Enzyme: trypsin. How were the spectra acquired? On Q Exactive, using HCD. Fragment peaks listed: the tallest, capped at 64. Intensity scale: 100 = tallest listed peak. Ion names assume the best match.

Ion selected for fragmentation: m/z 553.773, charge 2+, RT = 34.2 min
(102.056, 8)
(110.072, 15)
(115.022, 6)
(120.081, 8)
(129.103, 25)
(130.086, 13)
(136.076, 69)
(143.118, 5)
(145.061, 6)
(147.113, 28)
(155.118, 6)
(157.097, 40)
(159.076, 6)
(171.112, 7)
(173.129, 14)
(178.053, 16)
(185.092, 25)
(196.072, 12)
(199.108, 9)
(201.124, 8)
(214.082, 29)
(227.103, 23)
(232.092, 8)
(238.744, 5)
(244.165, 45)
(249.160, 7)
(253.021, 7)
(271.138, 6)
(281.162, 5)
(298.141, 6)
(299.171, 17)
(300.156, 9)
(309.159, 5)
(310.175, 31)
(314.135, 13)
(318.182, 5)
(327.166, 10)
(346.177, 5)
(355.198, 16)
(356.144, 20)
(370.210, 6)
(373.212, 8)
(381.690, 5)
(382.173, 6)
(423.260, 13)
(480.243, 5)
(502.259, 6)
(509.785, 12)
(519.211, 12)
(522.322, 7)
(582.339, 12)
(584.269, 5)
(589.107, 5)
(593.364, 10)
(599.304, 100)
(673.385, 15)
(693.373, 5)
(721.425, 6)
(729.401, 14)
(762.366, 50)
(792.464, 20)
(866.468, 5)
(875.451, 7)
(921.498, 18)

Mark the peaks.
y(1)	147.11
y(2)	244.17
y(3)	373.21
y(4)	502.26
y(5)	599.30
y(5)²⁺	300.16
y(6)	762.37
y(6)²⁺	381.69
y(7)	875.45
b(2)	145.06
b(3)	232.09
y(1)-H2O	129.10
y(1)-NH3	130.09
y(3)-H2O	355.20
b(3)-H2O	214.08
b(4)-H2O	327.17
int(SL-CO)	173.13
int(PE-CO)	199.11
int(SL)	201.12
int(PE)	227.10
int(PEE)	356.14
int(YPEE)	519.21
imm(E)	102.06
imm(Y)	136.08

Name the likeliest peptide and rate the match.
GSSLYPEEPK
How sure: 99%
Likely interfering peptide: SPEAQAVIYK (2+), giving b(2) 185.09, y(2) 310.18, b(3) 314.14, y(3) 423.26, b(6) 584.27, y(5) 593.36, y(6) 721.43, y(7) 792.46